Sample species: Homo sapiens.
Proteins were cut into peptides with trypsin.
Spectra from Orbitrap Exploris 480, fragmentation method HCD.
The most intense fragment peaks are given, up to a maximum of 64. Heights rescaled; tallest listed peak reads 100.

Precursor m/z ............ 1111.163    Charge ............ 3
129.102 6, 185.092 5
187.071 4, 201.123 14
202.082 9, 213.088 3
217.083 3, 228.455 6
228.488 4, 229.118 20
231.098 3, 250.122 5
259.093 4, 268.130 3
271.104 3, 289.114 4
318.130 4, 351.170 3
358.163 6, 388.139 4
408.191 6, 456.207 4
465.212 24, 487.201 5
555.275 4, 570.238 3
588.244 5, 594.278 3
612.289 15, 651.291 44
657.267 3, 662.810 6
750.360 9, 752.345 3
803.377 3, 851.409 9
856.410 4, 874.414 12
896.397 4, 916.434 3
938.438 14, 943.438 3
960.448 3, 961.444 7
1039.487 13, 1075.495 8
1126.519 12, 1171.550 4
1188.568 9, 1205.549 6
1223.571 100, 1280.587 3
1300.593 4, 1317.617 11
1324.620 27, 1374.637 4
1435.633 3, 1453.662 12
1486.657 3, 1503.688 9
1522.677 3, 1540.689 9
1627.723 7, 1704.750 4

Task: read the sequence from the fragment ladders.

The neutral mass calculated from the precursor m/z 1111.163 and charge 3+ is 3330.467 Da.

The y series goes from the C-terminus, and its starting value is water plus a proton (19.018):
y2 250.122: +231.104 = a gap that could be C + K
y3 351.170: +101.048 = T
y4 408.191: +57.021 = G
y5 465.212: +57.021 = G
y6 651.291: +186.079 = W
y7 750.360: +99.069 = V
y8 851.409: +101.049 = T
y9 938.438: +87.029 = S
y10 1039.487: +101.049 = T
y11 1126.519: +87.032 = S
y12 1223.571: +97.052 = P
y13 1324.620: +101.049 = T
y14 1453.662: +129.042 = E
y15 1540.689: +87.027 = S
y16 1627.723: +87.034 = S
Going from the last y ion to the whole peptide (MH+): 1703.75 = a stretch that the mass alone does not identify

b ions in order from the N-terminus, measured from a proton (1.007):
b2 229.118: +228.111 = a gap that could be D + L/I, or E + V, or M + P
b3 358.163: +129.045 = E
b4 487.201: +129.038 = E
b 803.377: +316.176 = a stretch that the mass alone does not identify
b 874.414: +71.037 = A
b 961.444: +87.030 = S
b 1075.495: +114.051 = N
b 1188.568: +113.073 = L/I
b 1317.617: +129.049 = E
b 1374.637: +57.020 = G
b 1503.688: +129.051 = E
b 1704.750: +201.062 = a gap that could be N + S

Result: <gap 228.111>EE<gap 316.176>ASNLEGE<gap 201.062>SSETPSTSTVWGGT<gap 231.104>, incomplete where a mass is shown. L stands for leucine or isoleucine, which have the same mass.

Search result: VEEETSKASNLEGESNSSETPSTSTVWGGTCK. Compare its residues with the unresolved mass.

228.111 Da is VE, whose residues add up to 228.111.
316.176 Da is TSK, whose residues add up to 316.175.
201.062 Da is SN, whose residues add up to 201.075.
231.104 Da is CK, whose residues add up to 231.104.
Peptide mass: 3330.468 Da (calculated).

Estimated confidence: 99%
Ion assignments: 129.102 y1-18 | 185.092 internal-PS | 187.071 internal-EG | 201.123 a2 | 202.082 internal-SN | 213.088 internal-ET-18 | 217.083 internal-ES | 229.118 b2 | 231.098 internal-ET | 250.122 y2 | 259.093 internal-EE | 271.104 internal-SNS-18 | 289.114 internal-SNS | 318.130 internal-ETS | 351.170 y3 | 358.163 b3 | 408.191 y4 | 465.212 y5 | 487.201 b4 | 570.238 b5-18 | 612.289 y12^2 | 651.291 y6 | 657.267 b6-18 | 662.810 y13^2 | 750.360 y7 | 752.345 b14^2 | 803.377 b7 | 851.409 y8 | 856.410 b8-18 | 874.414 b8 | 896.397 b17^2 | 938.438 y9 | 943.438 b9-18 | 961.444 b9 | 1039.487 y10 | 1075.495 b10 | 1126.519 y11 | 1171.550 b11-17 | 1188.568 b11 | 1223.571 y12 | 1300.593 b12-17 | 1317.617 b12 | 1324.620 y13 | 1374.637 b13 | 1453.662 y14 | 1486.657 b14-17 | 1503.688 b14 | 1522.677 y15-18 | 1540.689 y15 | 1627.723 y16 | 1704.750 b16